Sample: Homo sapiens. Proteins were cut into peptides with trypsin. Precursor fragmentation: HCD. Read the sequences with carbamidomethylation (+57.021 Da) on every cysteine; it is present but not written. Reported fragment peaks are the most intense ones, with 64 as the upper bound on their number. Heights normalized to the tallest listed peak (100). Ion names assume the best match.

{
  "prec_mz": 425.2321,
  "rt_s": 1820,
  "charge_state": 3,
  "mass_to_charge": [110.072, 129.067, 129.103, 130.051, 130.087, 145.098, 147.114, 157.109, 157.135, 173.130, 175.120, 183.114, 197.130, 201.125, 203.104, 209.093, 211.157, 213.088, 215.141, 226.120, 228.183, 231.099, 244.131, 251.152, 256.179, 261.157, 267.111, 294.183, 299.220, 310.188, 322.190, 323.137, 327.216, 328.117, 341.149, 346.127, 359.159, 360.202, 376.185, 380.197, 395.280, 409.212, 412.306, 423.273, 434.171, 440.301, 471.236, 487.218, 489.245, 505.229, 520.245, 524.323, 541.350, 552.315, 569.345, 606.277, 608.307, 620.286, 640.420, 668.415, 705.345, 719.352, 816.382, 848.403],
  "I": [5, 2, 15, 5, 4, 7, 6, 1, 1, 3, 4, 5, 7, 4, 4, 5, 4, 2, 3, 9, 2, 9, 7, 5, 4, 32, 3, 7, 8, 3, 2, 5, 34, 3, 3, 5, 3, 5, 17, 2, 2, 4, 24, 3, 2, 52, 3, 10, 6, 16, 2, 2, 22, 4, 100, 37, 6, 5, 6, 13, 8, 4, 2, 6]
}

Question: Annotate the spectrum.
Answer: 147.11 y1 +K | 261.16 y2 +N | 376.19 y3 +D | 505.23 y4 +E | 606.28 y5 +T | 705.35 y6 +V | 256.18 b2 +RV | 327.22 b3 +A | 440.30 b4 +L | 569.35 b5 +E | 668.42 b6 +V | 129.10 y1-H2O | 130.09 y1-NH3 | 244.13 y2-NH3 | 359.16 y3-NH3 | 487.22 y4-H2O | 816.38 y7-H2O | 310.19 b3-NH3 | 423.27 b4-NH3 | 552.32 b5-NH3 | 228.18 a2 | 299.22 a3 | 412.31 a4 | 541.35 a5 | 640.42 a6 | 173.13 internal-VT-CO | 183.11 internal-VT-H2O | 201.13 internal-VT | 203.10 internal-TE-CO | 213.09 internal-TE-H2O | 231.10 internal-TE | 328.12 internal-TED-H2O | 346.13 internal-TED

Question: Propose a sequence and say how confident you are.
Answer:
1) RVALEVTEDNK	99%

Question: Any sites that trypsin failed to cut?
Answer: Cleavage did not occur after R1; the total is 1.